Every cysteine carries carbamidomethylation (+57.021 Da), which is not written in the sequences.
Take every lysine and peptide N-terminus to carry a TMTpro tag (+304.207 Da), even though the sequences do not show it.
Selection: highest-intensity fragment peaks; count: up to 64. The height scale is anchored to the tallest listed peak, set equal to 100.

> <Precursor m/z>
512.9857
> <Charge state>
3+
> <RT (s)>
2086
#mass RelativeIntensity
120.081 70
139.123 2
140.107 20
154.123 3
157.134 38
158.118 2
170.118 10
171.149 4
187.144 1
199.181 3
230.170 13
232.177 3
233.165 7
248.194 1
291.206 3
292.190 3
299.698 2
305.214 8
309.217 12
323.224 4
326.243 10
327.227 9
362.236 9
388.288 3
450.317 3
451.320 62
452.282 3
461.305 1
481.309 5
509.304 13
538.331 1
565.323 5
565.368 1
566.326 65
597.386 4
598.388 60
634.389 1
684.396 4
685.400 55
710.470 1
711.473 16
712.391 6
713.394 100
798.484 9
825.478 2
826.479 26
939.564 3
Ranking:
1) GFGFILFK, probability 99%
PTMs: only the fixed ones
Molecular formula: C65[13C]14H119N11[15N]4O15
Theoretical neutral mass: 1535.9361 Da
Mass error: -0.5 ppm
Explained intensity: 73%
Bonds covered: 7 of 7
Observed mass: 1535.935 Da
Residues whose order the peaks leave open: none
Fragment ions: 120.081: F immonium, 299.698: y_2++, 305.214: cleaved tag, 362.236: b_1+, 451.320: y_1+, 481.309: a_2+, 509.304: b_2+, 538.331: a_3+, 566.326: b_3+, 598.388: y_2+, 685.400: a_4+, 711.473: y_3+, 713.394: b_4+, 798.484: a_5+, 826.479: b_5+, 939.564: b_6+

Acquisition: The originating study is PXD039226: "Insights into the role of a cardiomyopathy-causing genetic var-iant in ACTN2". Organism of origin: Mus musculus. Sample details: strain: C57BL/6J; material: embryonic heart ventricle; time: embryonic day 15.5; multiplexed genotypes: wild type and homozygous Actn2 p.Met228Thr (6 each). Protein digestion was performed with trypsin. Acquisition was done on Q Exactive HF.